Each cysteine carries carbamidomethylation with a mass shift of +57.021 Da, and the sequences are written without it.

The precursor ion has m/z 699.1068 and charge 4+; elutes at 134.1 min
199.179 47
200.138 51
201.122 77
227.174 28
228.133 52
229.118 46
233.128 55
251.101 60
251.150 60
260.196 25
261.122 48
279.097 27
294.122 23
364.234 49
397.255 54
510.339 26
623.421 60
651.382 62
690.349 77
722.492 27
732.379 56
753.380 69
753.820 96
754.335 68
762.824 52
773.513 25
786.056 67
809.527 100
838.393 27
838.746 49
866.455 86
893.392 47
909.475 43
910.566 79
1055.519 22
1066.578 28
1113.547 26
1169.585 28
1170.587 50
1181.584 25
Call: M(ox)PWQNVEHVGDQSPYVTSVILHIK
How sure: high
Modified residues: oxidation on M1; Precursor mass error: +0.9 ppm; Explained intensity: 32%; Cleavages seen: 8 of 23
Matched peaks: 260.196 [y2] | 364.234 [int ILH] | 397.255 [y3] | 510.339 [y4] | 623.421 [y5] | 722.492 [y6] | 753.820 [b13-H2O++] | 754.335 [b6-H2O] | 762.824 [b13++] | 809.527 [y7] | 910.566 [y8]

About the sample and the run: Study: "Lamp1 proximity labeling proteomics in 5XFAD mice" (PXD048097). The sample is from Mus musculus. Sample details: treatment: proximity labeling with Lamp1 bait. enzyme=trypsin. Fragment spectra were generated by HCD and measured on Q Exactive.